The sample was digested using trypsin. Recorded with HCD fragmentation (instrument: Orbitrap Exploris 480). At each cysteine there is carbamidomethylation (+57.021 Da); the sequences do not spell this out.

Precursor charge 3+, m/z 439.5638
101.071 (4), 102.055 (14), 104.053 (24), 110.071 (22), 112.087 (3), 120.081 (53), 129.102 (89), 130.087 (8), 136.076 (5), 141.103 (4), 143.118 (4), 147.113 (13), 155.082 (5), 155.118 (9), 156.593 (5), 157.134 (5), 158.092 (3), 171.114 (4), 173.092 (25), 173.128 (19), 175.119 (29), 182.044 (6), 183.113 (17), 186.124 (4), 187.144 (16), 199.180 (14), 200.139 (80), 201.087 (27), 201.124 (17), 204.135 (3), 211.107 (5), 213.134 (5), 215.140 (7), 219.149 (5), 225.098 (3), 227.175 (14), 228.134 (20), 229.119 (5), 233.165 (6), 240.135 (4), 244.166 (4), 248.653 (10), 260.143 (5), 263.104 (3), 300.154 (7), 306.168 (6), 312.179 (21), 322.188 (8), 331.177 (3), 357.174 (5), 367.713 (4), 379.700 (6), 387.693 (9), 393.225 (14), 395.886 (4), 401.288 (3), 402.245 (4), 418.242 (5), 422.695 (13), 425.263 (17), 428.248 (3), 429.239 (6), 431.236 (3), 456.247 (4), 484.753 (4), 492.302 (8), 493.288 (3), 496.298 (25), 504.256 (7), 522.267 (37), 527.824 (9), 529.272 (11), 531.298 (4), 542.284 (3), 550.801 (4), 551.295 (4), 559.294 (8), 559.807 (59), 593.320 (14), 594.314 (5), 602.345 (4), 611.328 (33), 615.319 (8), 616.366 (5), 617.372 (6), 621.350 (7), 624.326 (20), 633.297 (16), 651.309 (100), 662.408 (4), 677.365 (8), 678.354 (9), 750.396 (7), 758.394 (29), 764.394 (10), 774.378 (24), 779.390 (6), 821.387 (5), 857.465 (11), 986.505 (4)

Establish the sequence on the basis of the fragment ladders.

Precursor (3+) at m/z 439.5638: neutral mass 1315.670 Da.

Beginning at water plus a proton (19.018), read the y ions from the C-terminus:
y1 175.119: +156.101 = R
y2 312.179: +137.060 = H
y3 425.263: +113.084 = L/I
y4 496.298: +71.035 = A
y5 611.328: +115.030 = D
y6 758.394: +147.066 = F
y7 857.465: +99.071 = V
y8 986.505: +129.040 = E
Step from the final y ion to the whole peptide (MH+): 330.17 = a stretch of undetermined residues

b ladder (N-terminus first), start = proton (1.007):
b2 260.143: +259.136 = a gap consistent with K + M
b3 331.177: +71.034 = A
b5 559.294: +228.117 = a gap consistent with D + L/I, or E + V
b7 821.387: +262.093 = a gap consistent with D + F, or M + M

Reading, N- to C-terminus: (259.136 Da)AEVFDALHR (unresolved stretches are given as masses). L stands for leucine or isoleucine, which have the same mass.

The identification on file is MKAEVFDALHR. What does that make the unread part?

The gap of 259.136 is MK, calculated 259.135.
Total: 1315.671 Da calculated, 1315.670 Da from the precursor.

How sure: almost certain
Fragment ions: 102.055 = imm E | 104.053 = imm M | 110.071 = imm H | 112.087 = imm R-NH3 | 120.081 = imm F | 156.593 = y2++ | 158.092 = y1-NH3 | 175.119 = y1 | 213.134 = y3++ | 248.653 = y4++ | 260.143 = b2 | 300.154 = int(AEV) | 306.168 = y5++ | 312.179 = y2 | 331.177 = b3 | 379.700 = y6++ | 395.886 = y10+++ | 425.263 = y3 | 428.248 = int(KAEV) | 429.239 = y7++ | 484.753 = y8-H2O++ | 496.298 = y4 | 529.272 = y9++ | 531.298 = a5 | 559.294 = b5 | 593.320 = y10++ | 611.328 = y5 | 758.394 = y6 | 821.387 = b7 | 857.465 = y7 | 986.505 = y8
Further peaks fit a co-eluting peptide: NLEEAFR, 2+, precursor 439.72. Ions: 228.134 = b2 | 322.188 = y2 | 357.174 = b3 | 393.225 = y3 | 522.267 = y4 | 651.309 = y5 | 764.394 = y6